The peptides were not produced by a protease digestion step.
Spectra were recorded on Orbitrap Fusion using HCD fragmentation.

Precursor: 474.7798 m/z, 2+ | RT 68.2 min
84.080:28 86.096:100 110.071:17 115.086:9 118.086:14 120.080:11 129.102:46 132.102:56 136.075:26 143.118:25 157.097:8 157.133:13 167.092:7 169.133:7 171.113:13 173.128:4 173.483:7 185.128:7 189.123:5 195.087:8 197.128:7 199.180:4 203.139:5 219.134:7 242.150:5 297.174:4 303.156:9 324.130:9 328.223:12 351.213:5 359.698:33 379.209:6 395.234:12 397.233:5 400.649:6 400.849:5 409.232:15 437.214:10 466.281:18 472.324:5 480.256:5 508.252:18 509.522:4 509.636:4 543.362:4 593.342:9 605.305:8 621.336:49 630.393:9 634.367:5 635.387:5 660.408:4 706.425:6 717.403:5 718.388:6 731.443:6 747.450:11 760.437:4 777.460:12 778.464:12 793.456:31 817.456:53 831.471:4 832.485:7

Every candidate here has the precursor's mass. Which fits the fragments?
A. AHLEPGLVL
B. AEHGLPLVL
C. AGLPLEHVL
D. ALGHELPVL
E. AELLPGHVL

Selected: D, ALGHELPVL.

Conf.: 0.98
Peak identities:
| m/z | ion |
|---|---|
| 86.096 | immonium L/I |
| 132.102 | y1 |
| 817.456 | b8 |
| 621.336 | b6 |
| 359.698 | b7++ |
| 508.252 | b5 |
| 110.071 | immonium H |
| 409.232 | b8++ |
| 157.133 | a2 |
| 328.223 | y3 |
| 437.214 | int LGHE |
| 324.130 | int GHE |
| 593.342 | a6 |
| 195.087 | int GH |
| 169.133 | int PV-CO |
| 185.128 | b2 |
| 197.128 | int PV |
| 167.092 | int GH-CO |
| 718.388 | b7 |
| 379.209 | b4 |
| 480.256 | a5 |
| 242.150 | b3 |
| 351.213 | a4 |
Apparently also in the isolation window: AVAAYLRAL/2 at m/z 474.29, with b2 171.113, y2 203.139, y4 472.324, y5 635.387, y6 706.425, y7 777.460